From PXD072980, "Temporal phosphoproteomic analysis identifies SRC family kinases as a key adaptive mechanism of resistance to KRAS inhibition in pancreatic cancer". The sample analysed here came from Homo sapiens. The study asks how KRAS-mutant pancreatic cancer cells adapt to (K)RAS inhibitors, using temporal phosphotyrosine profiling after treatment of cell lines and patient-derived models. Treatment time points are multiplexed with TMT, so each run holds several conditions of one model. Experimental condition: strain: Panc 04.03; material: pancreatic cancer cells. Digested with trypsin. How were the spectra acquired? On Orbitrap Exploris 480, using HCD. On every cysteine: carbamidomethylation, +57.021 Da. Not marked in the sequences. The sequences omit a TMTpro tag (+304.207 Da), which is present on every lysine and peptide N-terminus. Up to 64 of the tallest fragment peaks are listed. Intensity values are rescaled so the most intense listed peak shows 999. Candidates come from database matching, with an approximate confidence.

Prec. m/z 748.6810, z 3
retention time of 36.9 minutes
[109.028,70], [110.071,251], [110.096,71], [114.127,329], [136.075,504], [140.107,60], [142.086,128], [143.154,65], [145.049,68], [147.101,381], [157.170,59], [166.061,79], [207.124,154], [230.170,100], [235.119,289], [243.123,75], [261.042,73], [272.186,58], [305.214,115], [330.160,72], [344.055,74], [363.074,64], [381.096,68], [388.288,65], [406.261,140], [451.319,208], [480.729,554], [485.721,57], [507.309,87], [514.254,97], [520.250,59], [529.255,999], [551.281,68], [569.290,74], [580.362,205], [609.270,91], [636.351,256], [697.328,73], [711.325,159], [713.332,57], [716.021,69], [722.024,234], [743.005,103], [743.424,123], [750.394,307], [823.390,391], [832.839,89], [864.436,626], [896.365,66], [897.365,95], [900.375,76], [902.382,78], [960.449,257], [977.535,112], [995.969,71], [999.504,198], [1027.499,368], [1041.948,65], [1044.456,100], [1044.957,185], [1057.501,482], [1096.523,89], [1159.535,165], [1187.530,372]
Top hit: TTENNYCPHY(+79.97)EK [very strong, 99%]
Elemental formula: C82[13C]14H145N20[15N]4O33PS
Error: -0.2 ppm
Bond coverage: 11 of 11
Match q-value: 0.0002
Protein match: Ephrin-B1 (EFNB1, P98172)
Residues: 308-319
Organism: Homo sapiens
Measured neutral mass: 2243.021 Da
Residues the ladder does not order: none
Fragment matches: [(451.319, "y1"), (580.362, "y2"), (823.390, "y3"), (960.449, "y4"), (480.729, "y4++"), (1057.501, "y5"), (529.255, "y5++"), (609.270, "y6++"), (406.261, "b1"), (507.309, "b2"), (636.351, "b3"), (750.394, "b4"), (864.436, "b5"), (1027.499, "b6"), (1187.530, "b7"), (711.325, "b9++"), (832.839, "b10++"), (897.365, "b11++"), (520.250, "y5-H2O++"), (999.504, "a6"), (1159.535, "a7"), (716.021, "parent-H3PO4+++"), (743.005, "parent-NH3+++"), (207.124, "internal PH-CO"), (235.119, "internal PH"), (381.096, "internal HY(+79.97)"), (110.071, "Imm-H"), (136.075, "Imm-Y"), (305.214, "tag ion")]